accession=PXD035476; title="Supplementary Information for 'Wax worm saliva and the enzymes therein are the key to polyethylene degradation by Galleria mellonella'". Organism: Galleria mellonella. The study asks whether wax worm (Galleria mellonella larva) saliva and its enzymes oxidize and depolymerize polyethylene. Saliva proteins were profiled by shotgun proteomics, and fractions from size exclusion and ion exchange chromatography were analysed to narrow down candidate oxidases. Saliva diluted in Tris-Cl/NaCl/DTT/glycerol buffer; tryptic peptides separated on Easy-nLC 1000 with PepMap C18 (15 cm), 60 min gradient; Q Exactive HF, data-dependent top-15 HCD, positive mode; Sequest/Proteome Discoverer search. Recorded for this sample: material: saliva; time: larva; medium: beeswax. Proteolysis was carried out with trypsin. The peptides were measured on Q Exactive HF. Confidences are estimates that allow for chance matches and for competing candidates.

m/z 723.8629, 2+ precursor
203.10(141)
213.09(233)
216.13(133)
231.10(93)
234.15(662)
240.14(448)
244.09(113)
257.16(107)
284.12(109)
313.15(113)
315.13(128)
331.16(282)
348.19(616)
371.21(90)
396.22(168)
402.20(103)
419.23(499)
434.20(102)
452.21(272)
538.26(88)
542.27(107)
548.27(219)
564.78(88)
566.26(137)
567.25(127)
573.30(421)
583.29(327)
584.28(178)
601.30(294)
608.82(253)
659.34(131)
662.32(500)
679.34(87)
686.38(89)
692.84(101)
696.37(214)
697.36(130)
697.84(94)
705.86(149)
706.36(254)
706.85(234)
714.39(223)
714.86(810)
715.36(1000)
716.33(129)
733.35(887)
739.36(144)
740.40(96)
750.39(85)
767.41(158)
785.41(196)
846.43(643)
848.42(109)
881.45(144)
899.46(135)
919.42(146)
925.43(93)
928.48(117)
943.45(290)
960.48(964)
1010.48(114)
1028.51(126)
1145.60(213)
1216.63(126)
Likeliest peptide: ETAK(cam)NLANEANSK - fairly confident, 90%
Modifications: carbamidomethylation on K4; Elemental formula: C58H99N19O24; Mass error: +0.1 ppm; Intensity explained: 78%; Bond coverage: 11 of 12; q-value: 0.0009; Protein: Apolipophorin isoform X1 (LOC113521068, A0A6J1X726); Position in protein: 302-314; Measured neutral mass: 1445.711 Da; Order not shown by the fragments: S12-K13
Peak annotations: precursor-NH3++ = 715.36; y9 = 960.48; y7 = 733.35; precursor-H2O++ = 714.86; y2 = 234.15; y8 = 846.43; y3 = 348.19; y6 = 662.32; y4 = 419.23; y10++ = 573.30; b5-H2O = 583.29; b5 = 601.30; y9-NH3 = 943.45; y3-NH3 = 331.16; y11++ = 608.82; b2-H2O = 213.09; b6 = 714.39; y5 = 548.27; b6-H2O = 696.37; y10 = 1145.60; b7 = 785.41; b7-H2O = 767.41; b8-H2O = 881.45; a2 = 203.10; b8 = 899.46; y2-H2O = 216.13; y12++ = 659.34; b6-NH3 = 697.36; y7-NH3 = 716.33; internal ANE = 315.13; y11 = 1216.63; b9 = 1028.51; b9-H2O = 1010.48; internal NE = 244.09; b3-H2O = 284.12; internal AK(cam) = 257.16; y4-NH3 = 402.20; b2 = 231.10; internal AK(cam)N = 371.21; a6 = 686.38; y10-NH3++ = 564.78